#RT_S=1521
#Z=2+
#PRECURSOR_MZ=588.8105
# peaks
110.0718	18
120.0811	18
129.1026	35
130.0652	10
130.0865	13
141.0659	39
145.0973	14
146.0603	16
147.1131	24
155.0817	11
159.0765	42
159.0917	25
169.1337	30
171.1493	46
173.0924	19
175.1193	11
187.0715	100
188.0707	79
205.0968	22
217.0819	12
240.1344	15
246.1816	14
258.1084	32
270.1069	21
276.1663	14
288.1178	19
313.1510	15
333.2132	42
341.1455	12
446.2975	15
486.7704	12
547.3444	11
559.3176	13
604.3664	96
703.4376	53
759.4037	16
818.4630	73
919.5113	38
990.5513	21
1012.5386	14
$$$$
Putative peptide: ADATDVGTISVK
Conf.: 99%
Elemental formula: C49H85N13O20
Error: +2.6 ppm
Bond coverage: 10 of 11
Measured neutral mass: 1175.606 Da
Cleavage: one end was not made by the enzyme
Interpreted peaks: 147.1131 -> y1 | 246.1816 -> y2 | 333.2132 -> y3 | 446.2975 -> y4 | 547.3444 -> y5 | 604.3664 -> y6 | 703.4376 -> y7 | 818.4630 -> y8 | 919.5113 -> y9 | 990.5513 -> y10 | 187.0715 -> b2 | 258.1084 -> b3 | 129.1026 -> y1-H2O | 130.0865 -> y1-NH3 | 486.7704 -> y10-H2O 2+ | 341.1455 -> b4-H2O | 159.0765 -> a2 | 145.0973 -> internal AT-CO | 155.0817 -> internal AT-H2O | 173.0924 -> internal AT | 217.0819 -> internal TD | 270.1069 -> internal DAT-H2O | 288.1178 -> internal DAT

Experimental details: Cleaved with trypsin. Fragmentation: HCD; instrument: Q Exactive.